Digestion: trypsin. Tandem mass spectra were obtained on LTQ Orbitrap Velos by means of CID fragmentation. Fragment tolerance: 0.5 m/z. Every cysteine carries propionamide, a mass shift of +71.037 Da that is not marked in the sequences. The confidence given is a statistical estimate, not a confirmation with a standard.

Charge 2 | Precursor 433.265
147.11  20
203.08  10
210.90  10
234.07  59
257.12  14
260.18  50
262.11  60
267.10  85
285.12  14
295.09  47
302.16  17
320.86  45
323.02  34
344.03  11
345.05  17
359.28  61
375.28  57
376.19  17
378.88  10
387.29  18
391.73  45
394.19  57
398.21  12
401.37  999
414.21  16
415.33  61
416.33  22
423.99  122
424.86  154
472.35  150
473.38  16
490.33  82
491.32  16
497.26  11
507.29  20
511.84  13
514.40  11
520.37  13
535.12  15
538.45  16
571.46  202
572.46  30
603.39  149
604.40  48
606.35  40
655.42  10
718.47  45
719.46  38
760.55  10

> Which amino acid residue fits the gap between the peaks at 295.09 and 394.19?
The gap comes to 99.10. The residue that fits is valine (V), residue mass 99.07.

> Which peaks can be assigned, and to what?
147.11 y1, 260.18 y2, 267.10 a2, 295.09 b2, 359.28 y3, 394.19 b3, 423.99 precursor-18^2, 472.35 y4, 473.38 y4+i, 507.29 b4, 571.46 y5, 572.46 y5+i, 606.35 b5, 718.47 y6, 719.46 b6

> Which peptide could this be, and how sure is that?
M[+15.9949]FVLVLK (0.99)

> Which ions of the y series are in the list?
y1, y2, y3, y4, y5 and y6.

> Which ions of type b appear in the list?
b2, b3, b4, b5 and b6.

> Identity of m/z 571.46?
The peak at m/z 571.46 is the ion y5, which here means the last 5 residues (VLVLK), charge 1+.